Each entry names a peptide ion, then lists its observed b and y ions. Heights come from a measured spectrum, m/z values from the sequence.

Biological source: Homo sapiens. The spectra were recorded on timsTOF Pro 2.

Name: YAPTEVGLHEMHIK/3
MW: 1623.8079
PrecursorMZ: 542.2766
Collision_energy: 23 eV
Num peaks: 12
235.1077 28 b2
397.7025 24 y6++
454.2446 41 y7++
596.8108 35 y10++
647.3347 23 y11++
657.3389 21 y5
695.8610 100 y12++
731.3796 8 y13++
794.3978 21 y6
907.4818 5 y7
1063.5717 15 y9
1293.6620 17 y11

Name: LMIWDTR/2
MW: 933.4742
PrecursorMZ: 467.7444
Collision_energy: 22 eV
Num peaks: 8
245.1318 15 b2
276.1666 15 y2
358.2159 22 b3
391.1936 17 y3
577.2729 28 y4
659.3221 8 b5
690.3569 100 y5
821.3975 32 y6

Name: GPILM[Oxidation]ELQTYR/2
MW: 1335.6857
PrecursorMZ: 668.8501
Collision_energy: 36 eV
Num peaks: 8
338.1823 58 y2
381.2496 70 b4
439.2299 17 y3
567.2885 51 y4
680.3726 70 y5
809.4152 25 y6
956.4506 100 y7
1069.5347 41 y8